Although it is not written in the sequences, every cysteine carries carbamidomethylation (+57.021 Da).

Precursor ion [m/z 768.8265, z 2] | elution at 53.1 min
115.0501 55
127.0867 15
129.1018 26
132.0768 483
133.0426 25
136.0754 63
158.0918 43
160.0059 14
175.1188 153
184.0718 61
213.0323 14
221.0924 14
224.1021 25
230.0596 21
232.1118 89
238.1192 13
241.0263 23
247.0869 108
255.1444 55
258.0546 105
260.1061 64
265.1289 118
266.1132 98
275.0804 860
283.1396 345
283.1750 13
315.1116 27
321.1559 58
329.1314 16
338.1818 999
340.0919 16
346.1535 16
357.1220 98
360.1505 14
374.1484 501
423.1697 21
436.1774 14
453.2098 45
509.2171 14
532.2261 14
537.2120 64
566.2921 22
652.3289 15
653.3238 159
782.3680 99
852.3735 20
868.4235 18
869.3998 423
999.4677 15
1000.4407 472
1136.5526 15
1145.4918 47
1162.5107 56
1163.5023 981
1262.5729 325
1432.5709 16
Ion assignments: y1 175.1188, y2 338.1818, y3 453.2098, y4 566.2921, y5 653.3238, y6 782.3680, y7 869.3998, y8 1000.4407, y9 1163.5023, y10 1262.5729, b2 275.0804, b3 374.1484, b4 537.2120, y1-NH3 158.0918, y2-NH3 321.1559, y3-NH3 436.1774, y7-NH3 852.3735, y9-H2O 1145.4918, b2-NH3 258.0546, b3-NH3 357.1220, a2 247.0869, a3 346.1535, a4 509.2171, int CV-CO 232.1118, int CV 260.1061, int CVY 423.1697, imm C(cam) 133.0426, imm Y 136.0754
Best candidate: NCVYMSESLDYR
Reliability: 99%
Modifications: only the fixed ones; Molecular formula: C64H97N17O23S2; Calculated mass: 1535.6385 Da; Mass error: -0.0 ppm; Neutral mass: 1535.638 Da; Residues whose order the peaks leave open: N1-C2

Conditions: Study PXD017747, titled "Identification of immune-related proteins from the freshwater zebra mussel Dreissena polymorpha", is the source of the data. Sample species: Dreissena polymorpha. The proteins were cleaved with trypsin. These spectra were measured on Q Exactive HF.